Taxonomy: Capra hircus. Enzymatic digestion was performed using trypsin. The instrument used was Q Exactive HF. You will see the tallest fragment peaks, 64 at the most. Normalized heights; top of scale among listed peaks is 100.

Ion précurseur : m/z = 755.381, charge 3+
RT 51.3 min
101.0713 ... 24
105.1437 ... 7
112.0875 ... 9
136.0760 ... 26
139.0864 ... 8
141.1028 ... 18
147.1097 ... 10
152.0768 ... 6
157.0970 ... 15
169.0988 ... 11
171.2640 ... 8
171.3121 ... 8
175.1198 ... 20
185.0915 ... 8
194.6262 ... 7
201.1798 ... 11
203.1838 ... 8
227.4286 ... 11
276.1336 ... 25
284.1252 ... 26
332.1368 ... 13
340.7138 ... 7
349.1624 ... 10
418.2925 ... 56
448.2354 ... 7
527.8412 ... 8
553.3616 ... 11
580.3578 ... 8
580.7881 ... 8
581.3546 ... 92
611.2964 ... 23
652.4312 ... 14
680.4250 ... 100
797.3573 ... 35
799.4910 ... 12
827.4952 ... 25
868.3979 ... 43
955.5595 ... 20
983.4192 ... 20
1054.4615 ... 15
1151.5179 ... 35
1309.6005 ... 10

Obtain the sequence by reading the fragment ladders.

Taking the precursor at m/z 755.381 with its charge of 3+, we get a neutral mass of 2263.121 Da.

y ladder as read from the C-terminus, with water plus a proton (19.018) as the base:
y1 175.1198: +156.1020 = R
y(n) 349.1624: +174.0426 = a gap, not read here
y(n) 448.2354: +99.0730 = V
y(n) 611.2964: +163.0610 = Y
y(n) 797.3573: +186.0609 = a gap consistent with W, or A + D, or E + G
y(n) 868.3979: +71.0406 = A
y(n) 983.4192: +115.0213 = D
y(n) 1054.4615: +71.0423 = A
y(n) 1151.5179: +97.0564 = P
y(n) 1309.6005: +158.0826 = a gap consistent with A + S, or G + T
Interval from the last y ion to the full peptide (MH+): 954.53 = a gap, not read here

b fragments, read from the N-terminus, starting with one proton (1.007):
b1 418.2925: +417.2852 = L/I with the terminal +304.21
b2 581.3546: +163.0621 = Y
b3 680.4250: +99.0704 = V
b4 827.4952: +147.0702 = F
b5 955.5595: +128.0643 = Q

So far the sequence reads [+304.2054]-LYVFQ<gap 158.0826>PADA<gap 186.0609>YV<gap 174.0426>R, with masses in place of the unread parts. Read L as L or I.

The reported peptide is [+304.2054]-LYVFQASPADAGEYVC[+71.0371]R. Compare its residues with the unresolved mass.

Gap 158.0826 -> AS (158.069)
Gap 186.0609 -> GE (186.064)
Gap 174.0426 -> C[+71.0371] (174.046)
The whole peptide comes to 2263.125 Da, against 2263.121 measured.

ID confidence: 0.90
Marked peaks:
175.1198,y1
349.1624,y2
448.2354,y3
611.2964,y4
797.3573,y6
868.3979,y7
983.4192,y8
1054.4615,y9
1151.5179,y10
1309.6005,y12
418.2925,b1
581.3546,b2
680.4250,b3
827.4952,b4
955.5595,b5
332.1368,y2-NH3
553.3616,a2
652.4312,a3
141.1028,internal PA-CO
157.0970,internal SP-CO
169.0988,internal PA
185.0915,internal SP
276.1336,internal FQ
284.1252,internal PAD
101.0713,immonium Q
112.0875,immonium R-NH3
136.0760,immonium Y